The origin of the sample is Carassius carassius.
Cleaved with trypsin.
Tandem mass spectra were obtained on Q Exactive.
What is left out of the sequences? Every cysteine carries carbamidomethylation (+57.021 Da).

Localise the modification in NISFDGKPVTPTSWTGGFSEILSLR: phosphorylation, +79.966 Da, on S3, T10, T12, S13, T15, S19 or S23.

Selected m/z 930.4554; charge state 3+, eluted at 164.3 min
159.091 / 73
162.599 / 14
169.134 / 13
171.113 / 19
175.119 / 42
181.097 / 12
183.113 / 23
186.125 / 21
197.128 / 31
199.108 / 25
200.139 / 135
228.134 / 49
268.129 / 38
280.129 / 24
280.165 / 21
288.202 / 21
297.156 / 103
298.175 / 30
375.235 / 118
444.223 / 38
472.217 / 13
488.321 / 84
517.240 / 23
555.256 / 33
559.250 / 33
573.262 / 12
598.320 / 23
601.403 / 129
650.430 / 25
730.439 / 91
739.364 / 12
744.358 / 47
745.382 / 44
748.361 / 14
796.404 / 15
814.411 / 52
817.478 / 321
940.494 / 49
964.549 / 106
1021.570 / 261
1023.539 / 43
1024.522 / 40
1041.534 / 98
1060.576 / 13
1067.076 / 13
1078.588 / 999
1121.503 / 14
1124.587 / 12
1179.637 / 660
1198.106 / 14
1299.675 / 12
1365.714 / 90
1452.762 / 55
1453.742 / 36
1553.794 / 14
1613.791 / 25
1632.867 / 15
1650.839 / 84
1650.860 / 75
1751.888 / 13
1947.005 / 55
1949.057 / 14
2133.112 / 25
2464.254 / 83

site: S3 | peptide: NIS[Phospho]FDGKPVTPTSWTGGFSEILSLR. On the basis of y(22) 2+ at 1198.106, y(16) at 1751.888 and y(20) at 2133.112, the site that fits is S3, not T10. The evidence from y(14) at 1553.794, y(15) at 1650.839 and y(20) at 2133.112 fits S3 and not T12. ion(s): y(13) at 1452.762, y(15) at 1650.839 and y(20) at 2133.112 | fits: S3 | does not fit: S13.

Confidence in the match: 0.99
Peak annotations: 159.091 Imm-W, 169.134 int. PV-CO, 171.113 int. TP-CO, 175.119 y(1), 181.097 int. TP-H2O, 186.125 int. GK, 197.128 int. PV, 199.108 int. TP, 200.139 a(2), 228.134 b(2), 280.165 int. PVT-H2O, 288.202 y(2), 297.156 b(3)-H3PO4, 298.175 int. PVT, 375.235 y(3), 444.223 b(4)-H3PO4, 472.217 int. PTSW, 488.321 y(4), 559.250 b(5)-H3PO4, 601.403 y(5), 730.439 y(6), 744.358 b(7)-H3PO4, 817.478 y(7), 940.494 b(9)-H3PO4, 964.549 y(8), 1021.570 y(9), 1041.534 b(10)-H3PO4, 1060.576 y(10)-H2O, 1067.076 y(20) 2+, 1078.588 y(10), 1121.503 b(10)-H2O, 1124.587 y(21) 2+, 1179.637 y(11), 1198.106 y(22) 2+, 1365.714 y(12), 1452.762 y(13), 1553.794 y(14), 1613.791 b(15)-H3PO4, 1650.839 y(15), 1751.888 y(16), 2133.112 y(20), 2464.254 y(23)-H3PO4